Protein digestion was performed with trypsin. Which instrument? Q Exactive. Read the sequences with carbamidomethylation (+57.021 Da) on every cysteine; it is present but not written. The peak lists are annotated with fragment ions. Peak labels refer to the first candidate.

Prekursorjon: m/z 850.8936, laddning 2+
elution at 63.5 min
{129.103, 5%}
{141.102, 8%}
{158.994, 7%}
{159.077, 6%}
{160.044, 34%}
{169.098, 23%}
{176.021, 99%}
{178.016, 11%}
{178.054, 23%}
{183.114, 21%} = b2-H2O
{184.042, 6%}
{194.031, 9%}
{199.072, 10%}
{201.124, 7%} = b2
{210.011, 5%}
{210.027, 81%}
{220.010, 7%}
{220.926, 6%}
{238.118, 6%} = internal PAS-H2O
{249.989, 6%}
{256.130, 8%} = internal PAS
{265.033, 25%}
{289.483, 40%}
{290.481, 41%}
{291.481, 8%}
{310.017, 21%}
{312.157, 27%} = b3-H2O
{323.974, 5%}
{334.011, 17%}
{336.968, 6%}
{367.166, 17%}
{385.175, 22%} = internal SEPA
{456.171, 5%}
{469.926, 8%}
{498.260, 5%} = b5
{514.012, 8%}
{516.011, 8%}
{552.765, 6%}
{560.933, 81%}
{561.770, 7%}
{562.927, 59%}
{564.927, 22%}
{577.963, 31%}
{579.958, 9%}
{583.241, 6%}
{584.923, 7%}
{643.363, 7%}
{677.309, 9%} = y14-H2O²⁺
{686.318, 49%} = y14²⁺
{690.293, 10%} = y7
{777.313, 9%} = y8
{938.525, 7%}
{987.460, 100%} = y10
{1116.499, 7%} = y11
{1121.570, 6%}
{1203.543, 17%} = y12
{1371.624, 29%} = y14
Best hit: ISEPASEPLSGHASSTM
Posterior probability: 90%
Formula: C70H113N19O28S
Precursor error: +0.2 ppm
Explained intensity: 29%
Cleavages seen: 7 of 16
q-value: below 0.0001
Residues the ladder does not order: I1-S2, P4-A5, P8-L9, G11-M17